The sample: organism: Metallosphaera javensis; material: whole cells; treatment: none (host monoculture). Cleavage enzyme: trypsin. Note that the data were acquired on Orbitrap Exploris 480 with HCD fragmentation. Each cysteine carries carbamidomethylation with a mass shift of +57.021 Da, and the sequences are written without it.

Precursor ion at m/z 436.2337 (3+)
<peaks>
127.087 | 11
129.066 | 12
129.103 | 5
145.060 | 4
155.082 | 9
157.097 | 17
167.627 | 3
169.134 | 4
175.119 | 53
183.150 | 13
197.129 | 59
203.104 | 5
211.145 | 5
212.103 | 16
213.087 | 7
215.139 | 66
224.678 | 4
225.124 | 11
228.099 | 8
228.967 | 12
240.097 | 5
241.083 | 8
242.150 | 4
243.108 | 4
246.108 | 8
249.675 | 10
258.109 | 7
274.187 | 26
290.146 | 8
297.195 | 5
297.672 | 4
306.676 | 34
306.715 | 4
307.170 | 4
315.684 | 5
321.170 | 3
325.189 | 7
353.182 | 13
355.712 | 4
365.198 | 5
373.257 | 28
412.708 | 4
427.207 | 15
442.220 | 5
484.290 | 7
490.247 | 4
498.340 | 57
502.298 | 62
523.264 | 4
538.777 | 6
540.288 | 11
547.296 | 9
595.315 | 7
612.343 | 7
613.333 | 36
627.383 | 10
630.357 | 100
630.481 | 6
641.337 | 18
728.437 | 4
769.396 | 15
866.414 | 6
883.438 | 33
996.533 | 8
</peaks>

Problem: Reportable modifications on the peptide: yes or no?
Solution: Negative.

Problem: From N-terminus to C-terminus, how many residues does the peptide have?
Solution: A total of 12 residues.

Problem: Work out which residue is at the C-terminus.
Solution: Arginine, i.e. R.

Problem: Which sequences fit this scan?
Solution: VGGPLNQTIHDR
Confidence in the match: 0.99

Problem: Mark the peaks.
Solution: a2+ (129.103) | b2+ (157.097) | y1+ (175.119) | internal GGP (212.103) | y2+ (290.146) | y5++ (321.170) | internal PLN (325.189) | y9+++ (365.198) | y3+ (427.207) | y7++ (442.220) | y8-NH3++ (490.247) | y4-NH3+ (523.264) | y9-NH3++ (538.777) | y4+ (540.288) | y9++ (547.296) | y5+ (641.337) | y6+ (769.396) | y7-NH3+ (866.414) | y7+ (883.438)